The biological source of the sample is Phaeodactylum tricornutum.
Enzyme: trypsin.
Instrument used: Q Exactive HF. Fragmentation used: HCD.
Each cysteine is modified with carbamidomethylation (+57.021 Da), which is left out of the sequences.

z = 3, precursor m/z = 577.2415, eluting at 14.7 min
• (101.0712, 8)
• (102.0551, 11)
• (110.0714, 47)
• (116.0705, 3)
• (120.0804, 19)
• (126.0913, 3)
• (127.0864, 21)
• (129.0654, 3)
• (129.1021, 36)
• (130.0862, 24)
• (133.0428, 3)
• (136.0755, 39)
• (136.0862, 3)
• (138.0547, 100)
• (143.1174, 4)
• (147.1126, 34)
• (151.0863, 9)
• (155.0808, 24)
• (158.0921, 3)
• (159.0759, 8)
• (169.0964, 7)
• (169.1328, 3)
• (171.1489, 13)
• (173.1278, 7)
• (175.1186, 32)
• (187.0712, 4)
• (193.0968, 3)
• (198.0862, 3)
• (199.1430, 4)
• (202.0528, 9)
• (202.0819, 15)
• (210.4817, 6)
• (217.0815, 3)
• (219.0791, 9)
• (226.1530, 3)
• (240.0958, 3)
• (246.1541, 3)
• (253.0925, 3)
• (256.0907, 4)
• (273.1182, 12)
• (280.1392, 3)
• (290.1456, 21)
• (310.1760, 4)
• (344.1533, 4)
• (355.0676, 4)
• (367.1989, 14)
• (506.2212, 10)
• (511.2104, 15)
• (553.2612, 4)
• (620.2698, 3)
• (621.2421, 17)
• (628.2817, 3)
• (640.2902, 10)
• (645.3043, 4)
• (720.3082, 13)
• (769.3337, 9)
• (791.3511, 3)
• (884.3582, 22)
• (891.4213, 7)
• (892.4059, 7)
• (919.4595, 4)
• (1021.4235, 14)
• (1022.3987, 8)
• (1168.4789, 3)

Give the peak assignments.
Imm-E at 102.06, Imm-H at 110.07, Imm-F at 120.08, y1-H2O at 129.10, y1-NH3 at 130.09, Imm-Y at 136.08, y1 at 147.11, b2-CH4SO at 155.08, b2 at 219.08, int. NSA at 273.12, y2 at 310.18, int. NSAA at 344.15, y3 at 367.20, y9^2 at 511.21, y5 at 553.26, y11^2 at 620.27, y6 at 640.29, y7 at 769.33, y8 at 884.36, y9 at 1021.42, y10 at 1168.48

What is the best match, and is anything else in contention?
AM[+15.9949]NSAAFHDESGEGYK, very strong

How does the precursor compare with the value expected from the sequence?
Error -1.3 ppm vs. calculated m/z 577.2423.

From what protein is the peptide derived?
Aminopeptidase N (PTTT1_LOCUS22163, A0A8J9S8T6), residues 491 to 506.

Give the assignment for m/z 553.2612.
The ion y5 accounts for m/z 553.2612: the last 5 residues (GEGYK), charge 1+.

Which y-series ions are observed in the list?
y1, y2, y3, y5, y6, y7, y8, y9, y10 and y11.